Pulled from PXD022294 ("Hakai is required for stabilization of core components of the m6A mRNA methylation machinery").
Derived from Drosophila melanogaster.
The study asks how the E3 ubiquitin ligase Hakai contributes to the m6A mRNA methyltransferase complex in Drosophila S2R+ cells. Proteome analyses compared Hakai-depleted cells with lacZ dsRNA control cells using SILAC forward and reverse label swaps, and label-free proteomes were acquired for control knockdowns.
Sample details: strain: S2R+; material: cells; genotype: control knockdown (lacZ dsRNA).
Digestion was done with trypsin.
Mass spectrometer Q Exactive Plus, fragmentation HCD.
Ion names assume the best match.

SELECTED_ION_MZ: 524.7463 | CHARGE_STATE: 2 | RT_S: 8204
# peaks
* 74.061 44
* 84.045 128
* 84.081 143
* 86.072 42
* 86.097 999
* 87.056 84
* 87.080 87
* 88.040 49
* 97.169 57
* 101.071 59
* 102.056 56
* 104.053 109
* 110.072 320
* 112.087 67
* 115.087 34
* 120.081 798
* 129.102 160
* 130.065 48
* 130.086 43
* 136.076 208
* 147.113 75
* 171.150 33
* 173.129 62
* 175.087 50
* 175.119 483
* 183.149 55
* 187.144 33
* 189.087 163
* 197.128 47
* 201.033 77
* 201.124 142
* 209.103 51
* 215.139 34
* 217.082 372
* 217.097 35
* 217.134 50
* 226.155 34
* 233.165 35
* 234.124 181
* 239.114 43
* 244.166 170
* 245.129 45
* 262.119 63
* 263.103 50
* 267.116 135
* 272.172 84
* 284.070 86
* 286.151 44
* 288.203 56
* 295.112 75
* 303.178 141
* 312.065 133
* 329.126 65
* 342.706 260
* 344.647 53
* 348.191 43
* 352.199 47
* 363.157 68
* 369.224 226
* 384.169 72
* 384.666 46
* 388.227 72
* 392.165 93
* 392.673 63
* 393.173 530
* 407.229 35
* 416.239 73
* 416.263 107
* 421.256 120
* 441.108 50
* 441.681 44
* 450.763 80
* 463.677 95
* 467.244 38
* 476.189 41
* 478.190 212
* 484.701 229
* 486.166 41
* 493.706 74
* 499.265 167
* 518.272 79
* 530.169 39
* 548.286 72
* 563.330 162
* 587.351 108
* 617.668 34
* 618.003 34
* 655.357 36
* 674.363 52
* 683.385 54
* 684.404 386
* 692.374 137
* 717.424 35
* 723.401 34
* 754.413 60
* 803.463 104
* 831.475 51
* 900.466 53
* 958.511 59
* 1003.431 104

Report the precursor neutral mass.
Multiplying (m/z − 1.00728) by 2 gives a neutral mass of 1047.478 Da.

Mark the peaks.
84.05  E-H2O immonium
86.10  L/I immonium
101.07  Q immonium
102.06  E immonium
112.09  R-NH3 immonium
120.08  F immonium
175.12  y1
286.15  y2-NH3
303.18  y2
329.13  a2
416.26  y3
486.17  b3
563.33  y4
674.36  y5-H2O
692.37  y5

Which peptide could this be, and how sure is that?
C(nem)QEFLQR
Confidence: confident

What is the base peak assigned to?
The peak at m/z 86.097 is assigned to L/I immonium, which represents the immonium ion of leucine or isoleucine.

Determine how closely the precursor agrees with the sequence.
Against the calculated m/z of 524.7477, the error is -2.6 ppm.

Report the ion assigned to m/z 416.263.
The annotation at m/z 416.263 is y3, which stands for the last 3 residues (LQR), charge 1+.